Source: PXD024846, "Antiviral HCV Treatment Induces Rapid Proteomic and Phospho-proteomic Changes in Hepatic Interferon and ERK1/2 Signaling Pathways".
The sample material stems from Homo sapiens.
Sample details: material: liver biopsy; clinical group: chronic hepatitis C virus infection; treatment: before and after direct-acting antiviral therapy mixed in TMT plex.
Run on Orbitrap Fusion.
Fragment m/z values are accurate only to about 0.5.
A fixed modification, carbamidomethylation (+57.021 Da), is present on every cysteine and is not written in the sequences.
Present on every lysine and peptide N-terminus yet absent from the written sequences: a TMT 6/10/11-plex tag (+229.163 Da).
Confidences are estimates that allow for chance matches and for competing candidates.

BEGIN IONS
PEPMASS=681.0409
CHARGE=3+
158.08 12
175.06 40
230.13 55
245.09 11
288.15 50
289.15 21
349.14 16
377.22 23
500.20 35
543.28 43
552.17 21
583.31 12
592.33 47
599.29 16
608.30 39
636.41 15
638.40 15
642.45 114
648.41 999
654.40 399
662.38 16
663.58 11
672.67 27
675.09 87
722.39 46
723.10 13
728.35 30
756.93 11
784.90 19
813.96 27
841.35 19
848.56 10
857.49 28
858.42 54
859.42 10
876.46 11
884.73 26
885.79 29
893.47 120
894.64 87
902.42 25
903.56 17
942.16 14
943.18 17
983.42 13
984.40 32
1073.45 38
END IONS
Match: SNS[Phospho]VEKPVSSILSR
Reliability: 75%
Competing matches: S[Phospho]NSVEKPVSSILSR (prob. 25%)
The peaks do not settle the modification site.
Source protein: Ena/VASP-like protein (EVL, Q9UI08) | Position in protein: 329-342 | Organism: Homo sapiens
Fragment ions (top candidate): 175.06 y1 +R | 288.15 y5++ | 858.42 y8 +PVS | 608.30 y9++ +K | 722.39 y11++ +VE | 813.96 y13-H3PO4++ | 500.20 b3-H3PO4 | 648.41 p-H3PO4+++ | 675.09 p-H2O+++ | 859.42 y8 M+1